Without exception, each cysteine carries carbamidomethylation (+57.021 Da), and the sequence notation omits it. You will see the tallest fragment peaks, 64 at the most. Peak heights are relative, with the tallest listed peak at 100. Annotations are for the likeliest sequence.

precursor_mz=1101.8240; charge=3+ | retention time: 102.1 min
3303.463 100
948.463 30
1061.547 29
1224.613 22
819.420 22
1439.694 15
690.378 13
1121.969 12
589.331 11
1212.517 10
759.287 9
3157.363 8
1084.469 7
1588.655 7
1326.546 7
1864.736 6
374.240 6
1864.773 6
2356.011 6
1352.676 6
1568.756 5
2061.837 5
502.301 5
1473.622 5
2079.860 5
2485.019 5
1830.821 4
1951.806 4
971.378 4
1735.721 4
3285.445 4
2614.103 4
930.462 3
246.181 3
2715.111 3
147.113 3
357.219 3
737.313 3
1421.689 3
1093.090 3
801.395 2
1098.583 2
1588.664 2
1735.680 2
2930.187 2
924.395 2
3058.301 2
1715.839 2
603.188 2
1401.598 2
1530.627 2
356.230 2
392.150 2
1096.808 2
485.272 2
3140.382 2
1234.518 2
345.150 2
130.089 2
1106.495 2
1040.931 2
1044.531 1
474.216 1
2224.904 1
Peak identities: {"y_1 +K": 147.113, "y_2 +V": 246.181, "y_3 +Q": 374.240, "y_4 +Q": 502.301, "y_5 +S": 589.331, "y_6 +T": 690.378, "y_7 +E": 819.420, "y_8 +E": 948.463, "y_9 +L": 1061.547, "y_10 +Y": 1224.613, "y_11 +Q": 1352.676, "y_12 +S": 1439.694, "y_13 +E": 1568.756, "y_14 +F": 1715.839, "y_15 +D": 1830.821, "b_5": 603.188, "b_6 +R": 759.287, "b_8 +PD": 971.378, "b_9 +L": 1084.469, "b_10 +Q": 1212.517, "b_11 +N": 1326.546, "b_12 +F": 1473.622, "b_12 2+": 737.313, "b_13 +D": 1588.655, "b_14 +F": 1735.721, "b_15 +E": 1864.773, "b_16 +S": 1951.806, "b_17 +Q": 2079.860, "b_18 2+ +Y": 1121.969, "b_19 +L": 2356.011, "b_20 +E": 2485.019, "b_21 +E": 2614.103, "b_22 +T": 2715.111, "b_23 2+ +S": 1401.598, "b_24 +Q": 2930.187, "b_25 +Q": 3058.301, "b_26 +V": 3157.363, "y_3-H2O": 356.230, "y_3-NH3": 357.219, "y_4-NH3": 485.272, "y_7-H2O": 801.395, "y_8-H2O": 930.462, "y_9-NH3": 1044.531, "y_12-H2O": 1421.689, "b_17-H2O": 2061.837, "b_18-H2O": 2224.904, "b_20-NH3 2+": 1234.518, "b_26-NH3": 3140.382, "p": 3303.463}
Top hit: DNDEERPDLQNFDFESQYLEETSQQVK (99%)
Modified residues: none; Chemical formula: C140H207N37O56; Theoretical neutral mass: 3302.4487 Da; Bonds covered: 21 of 26; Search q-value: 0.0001

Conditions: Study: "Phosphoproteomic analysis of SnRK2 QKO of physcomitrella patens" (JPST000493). Conditions of this sample: organism: Physcomitrella patens. The protease here was trypsin. The instrument was TripleTOF 5600.